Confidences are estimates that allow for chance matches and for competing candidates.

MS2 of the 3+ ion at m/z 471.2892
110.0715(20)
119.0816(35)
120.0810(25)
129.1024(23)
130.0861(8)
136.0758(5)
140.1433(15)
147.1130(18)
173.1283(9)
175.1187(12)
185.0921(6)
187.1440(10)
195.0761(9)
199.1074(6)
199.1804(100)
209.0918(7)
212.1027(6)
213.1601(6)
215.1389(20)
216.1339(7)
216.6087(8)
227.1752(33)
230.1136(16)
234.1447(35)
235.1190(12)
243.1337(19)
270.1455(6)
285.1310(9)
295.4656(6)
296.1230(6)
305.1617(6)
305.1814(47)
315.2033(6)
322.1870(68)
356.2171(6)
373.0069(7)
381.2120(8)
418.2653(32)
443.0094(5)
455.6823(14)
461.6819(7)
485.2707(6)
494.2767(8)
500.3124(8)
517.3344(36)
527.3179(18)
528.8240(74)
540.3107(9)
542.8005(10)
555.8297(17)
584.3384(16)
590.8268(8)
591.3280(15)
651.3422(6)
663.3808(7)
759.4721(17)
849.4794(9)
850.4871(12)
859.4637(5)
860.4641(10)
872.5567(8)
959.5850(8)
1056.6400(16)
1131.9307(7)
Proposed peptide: IIEPSLK[GG]VLASK (confidence 99%)
Elemental formula: C64H114N16O19 | Cleavages seen: 10 of 11 | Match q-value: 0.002 | Organism: Phaffia rhodozyma | Specificity: one end was not made by the enzyme
Labelled peaks:
110.0715(20) unassigned
119.0816(35) unassigned
120.0810(25) unassigned
129.1024(23) y1-H2O
130.0861(8) y1-NH3
136.0758(5) unassigned
140.1433(15) unassigned
147.1130(18) y1
173.1283(9) unassigned
175.1187(12) unassigned
185.0921(6) PS internal
187.1440(10) unassigned
195.0761(9) unassigned
199.1074(6) unassigned
199.1804(100) a2
209.0918(7) unassigned
212.1027(6) unassigned
213.1601(6) VL internal
215.1389(20) IE-CO internal
216.1339(7) y2-H2O
216.6087(8) unassigned
227.1752(33) b2
230.1136(16) unassigned
234.1447(35) y2
235.1190(12) unassigned
243.1337(19) IE internal
270.1455(6) unassigned
285.1310(9) unassigned
295.4656(6) unassigned
296.1230(6) unassigned
305.1617(6) unassigned
305.1814(47) y3
315.2033(6) unassigned
322.1870(68) unassigned
356.2171(6) b3
373.0069(7) unassigned
381.2120(8) unassigned
418.2653(32) y4
443.0094(5) unassigned
455.6823(14) unassigned
461.6819(7) unassigned
485.2707(6) unassigned
494.2767(8) unassigned
500.3124(8) y5-NH3
517.3344(36) y5
527.3179(18) unassigned
528.8240(74) y9++
540.3107(9) PSLK[GG] internal
542.8005(10) unassigned
555.8297(17) unassigned
584.3384(16) y10-H2O++
590.8268(8) unassigned
591.3280(15) unassigned
651.3422(6) unassigned
663.3808(7) unassigned
759.4721(17) y6
849.4794(9) unassigned
850.4871(12) unassigned
859.4637(5) unassigned
860.4641(10) unassigned
872.5567(8) y7
959.5850(8) y8
1056.6400(16) y9
1131.9307(7) unassigned

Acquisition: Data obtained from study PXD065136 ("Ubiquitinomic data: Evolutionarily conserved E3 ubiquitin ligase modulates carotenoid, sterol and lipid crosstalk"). The sample derives from Phaffia rhodozyma. Experimental condition: strain: CBS 6938; genotype: wild type; material: cells; time: 12 h culture; extract: K-ε-GG ubiquitin remnant peptide enrichment. Protease for the digest: trypsin. MS instrument: Q Exactive HF-X | fragmentation: HCD.